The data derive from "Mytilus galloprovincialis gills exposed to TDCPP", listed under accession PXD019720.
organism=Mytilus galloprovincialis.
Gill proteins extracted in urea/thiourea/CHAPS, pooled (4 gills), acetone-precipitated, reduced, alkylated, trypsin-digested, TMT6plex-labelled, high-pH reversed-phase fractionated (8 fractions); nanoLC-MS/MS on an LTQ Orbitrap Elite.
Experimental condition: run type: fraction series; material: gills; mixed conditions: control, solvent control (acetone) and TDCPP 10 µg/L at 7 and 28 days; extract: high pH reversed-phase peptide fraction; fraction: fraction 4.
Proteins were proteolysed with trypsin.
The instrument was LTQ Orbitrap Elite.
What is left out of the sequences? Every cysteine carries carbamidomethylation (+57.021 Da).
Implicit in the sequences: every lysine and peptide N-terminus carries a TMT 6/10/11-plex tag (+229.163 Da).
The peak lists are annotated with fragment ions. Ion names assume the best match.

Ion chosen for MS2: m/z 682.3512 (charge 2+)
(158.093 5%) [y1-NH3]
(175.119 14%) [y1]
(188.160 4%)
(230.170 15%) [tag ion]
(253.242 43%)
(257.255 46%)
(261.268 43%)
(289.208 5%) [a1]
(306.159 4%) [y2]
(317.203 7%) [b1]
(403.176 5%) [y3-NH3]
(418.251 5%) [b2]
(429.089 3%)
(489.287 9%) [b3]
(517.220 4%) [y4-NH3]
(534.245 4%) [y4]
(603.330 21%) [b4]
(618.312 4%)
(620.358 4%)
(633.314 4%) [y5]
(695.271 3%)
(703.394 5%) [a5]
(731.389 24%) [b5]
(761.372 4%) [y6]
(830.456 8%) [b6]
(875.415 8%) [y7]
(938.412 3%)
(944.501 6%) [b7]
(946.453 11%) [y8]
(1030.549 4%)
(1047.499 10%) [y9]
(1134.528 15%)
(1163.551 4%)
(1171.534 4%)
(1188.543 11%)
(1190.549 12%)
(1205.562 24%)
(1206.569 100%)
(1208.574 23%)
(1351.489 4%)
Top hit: STANQVNNMR
Chance of being right: 99%
Other possibilities: -
Mods: only the fixed ones
Calculated mass: 1362.6877 Da
Mass error: +0.1 ppm
Share of listed intensity explained: 33%
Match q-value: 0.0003
Precursor neutral mass: 1362.688 Da
Residues whose order the peaks leave open: none